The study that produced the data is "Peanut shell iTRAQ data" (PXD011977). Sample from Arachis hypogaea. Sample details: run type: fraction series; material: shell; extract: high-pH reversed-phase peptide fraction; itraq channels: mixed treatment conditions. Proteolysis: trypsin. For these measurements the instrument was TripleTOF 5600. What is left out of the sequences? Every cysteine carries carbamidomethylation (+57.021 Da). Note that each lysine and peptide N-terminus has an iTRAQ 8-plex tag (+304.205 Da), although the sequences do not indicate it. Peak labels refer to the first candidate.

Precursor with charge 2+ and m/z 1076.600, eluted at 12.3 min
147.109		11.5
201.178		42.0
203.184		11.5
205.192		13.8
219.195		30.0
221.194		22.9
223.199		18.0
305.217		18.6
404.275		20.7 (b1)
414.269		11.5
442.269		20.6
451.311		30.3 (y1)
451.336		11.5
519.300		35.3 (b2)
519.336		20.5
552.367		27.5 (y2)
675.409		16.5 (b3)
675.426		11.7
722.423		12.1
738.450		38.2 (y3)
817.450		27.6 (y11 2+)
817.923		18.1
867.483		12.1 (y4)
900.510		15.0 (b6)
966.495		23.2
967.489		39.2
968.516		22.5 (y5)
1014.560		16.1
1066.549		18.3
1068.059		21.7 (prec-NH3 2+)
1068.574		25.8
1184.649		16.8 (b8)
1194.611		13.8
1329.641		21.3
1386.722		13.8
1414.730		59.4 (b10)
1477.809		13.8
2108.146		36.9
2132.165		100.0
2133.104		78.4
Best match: VDRPGAFHTEWTK
ID confidence: secure, 99%
PTMs: only the fixed ones; Calculated mass: 2151.1686 Da; Cleavages seen: 9 of 12; Observed mass: 2151.185 Da; Order not shown by the fragments: P4-A6, F7-H8